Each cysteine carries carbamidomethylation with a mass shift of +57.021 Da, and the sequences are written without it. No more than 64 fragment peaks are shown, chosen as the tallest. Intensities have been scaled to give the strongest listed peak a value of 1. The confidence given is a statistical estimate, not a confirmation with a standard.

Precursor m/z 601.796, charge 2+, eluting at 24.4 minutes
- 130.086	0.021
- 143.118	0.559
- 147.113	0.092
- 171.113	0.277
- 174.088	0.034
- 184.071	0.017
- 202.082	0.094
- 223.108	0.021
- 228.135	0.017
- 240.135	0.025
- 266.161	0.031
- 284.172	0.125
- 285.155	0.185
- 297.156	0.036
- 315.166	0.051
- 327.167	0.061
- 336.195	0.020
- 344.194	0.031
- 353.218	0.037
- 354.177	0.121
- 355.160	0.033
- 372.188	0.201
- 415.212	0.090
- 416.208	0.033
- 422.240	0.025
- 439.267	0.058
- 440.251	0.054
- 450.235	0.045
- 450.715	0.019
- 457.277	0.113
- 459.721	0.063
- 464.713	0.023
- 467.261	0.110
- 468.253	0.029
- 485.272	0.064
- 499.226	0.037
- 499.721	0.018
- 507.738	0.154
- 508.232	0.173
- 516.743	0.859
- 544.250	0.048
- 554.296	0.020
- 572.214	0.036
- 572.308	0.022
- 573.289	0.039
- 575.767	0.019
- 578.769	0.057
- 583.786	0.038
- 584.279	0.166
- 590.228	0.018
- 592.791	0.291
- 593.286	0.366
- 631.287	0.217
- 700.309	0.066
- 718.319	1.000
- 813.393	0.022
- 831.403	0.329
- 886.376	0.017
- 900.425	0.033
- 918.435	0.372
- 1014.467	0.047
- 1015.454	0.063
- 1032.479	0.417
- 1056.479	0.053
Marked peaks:
y1+ 147.113
y2+ 284.172
y3+ 415.212
y4+ 544.250
y5+ 631.287
y6+ 718.319
y7+ 831.403
y7++ 416.208
y8+ 918.435
y8++ 459.721
y9+ 1032.479
y9++ 516.743
y10++ 573.289
b2+ 171.113
b3+ 285.155
b4+ 372.188
b5+ 485.272
b6+ 572.308
b10+ 1056.479
y1-NH3+ 130.086
y2-H2O+ 266.161
y6-H2O+ 700.309
y7-H2O+ 813.393
y8-H2O+ 900.425
y8-H2O++ 450.715
y9-H2O+ 1014.467
y9-NH3+ 1015.454
y9-H2O++ 507.738
y9-NH3++ 508.232
b4-H2O+ 354.177
b4-NH3+ 355.160
b5-H2O+ 467.261
b6-H2O+ 554.296
a2+ 143.118
a4+ 344.194
a5+ 457.277
prec-H2O++ 592.791
prec-NH3++ 593.286
internal NS-CO 174.088
internal NS-H2O 184.071
internal NS 202.082
internal IN 228.135
internal INS-H2O 297.156
internal INS 315.166
Best hit: GINSLSSEMHK - confident, 99%
Mods: none; Chemical formula: C49H83N15O18S; Explained intensity: 90%; Order not fixed by the main ion series: none

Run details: Method used for fragmentation: HCD. The peptides are synthetic standards.